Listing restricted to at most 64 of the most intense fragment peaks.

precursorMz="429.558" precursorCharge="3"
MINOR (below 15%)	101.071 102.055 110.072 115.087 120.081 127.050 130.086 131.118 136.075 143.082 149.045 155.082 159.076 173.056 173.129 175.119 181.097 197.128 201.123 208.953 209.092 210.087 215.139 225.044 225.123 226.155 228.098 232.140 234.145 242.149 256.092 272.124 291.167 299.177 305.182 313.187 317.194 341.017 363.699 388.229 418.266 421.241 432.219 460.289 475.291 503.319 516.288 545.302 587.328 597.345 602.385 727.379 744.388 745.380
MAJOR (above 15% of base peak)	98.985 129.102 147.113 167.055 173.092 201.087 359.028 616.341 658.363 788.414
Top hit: N(+0.98)GTPKPDASIASK - 0.90
Modified residues: deamidation on N1 | Explained intensity: 21%
Marked peaks: 129.102 y1-H2O, 788.414 y8, 147.113 y1, 305.182 y3, 234.145 y2, 130.086 y1-NH3, 201.123 y4-NH3++, 418.266 y4, 173.056 b2, 256.092 b3-H2O

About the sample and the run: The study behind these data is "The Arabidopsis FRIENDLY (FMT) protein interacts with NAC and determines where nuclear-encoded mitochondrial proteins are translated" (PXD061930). Sample organism: Arabidopsis thaliana. Experimental condition: material: seedlings; time: 8 days growth, 6 h biotin labelling; medium: liquid medium; extract: streptavidin-purified biotinylated proteins, on-bead trypsin digest. Digestion was done with trypsin. Instrument of acquisition: Q Exactive Plus.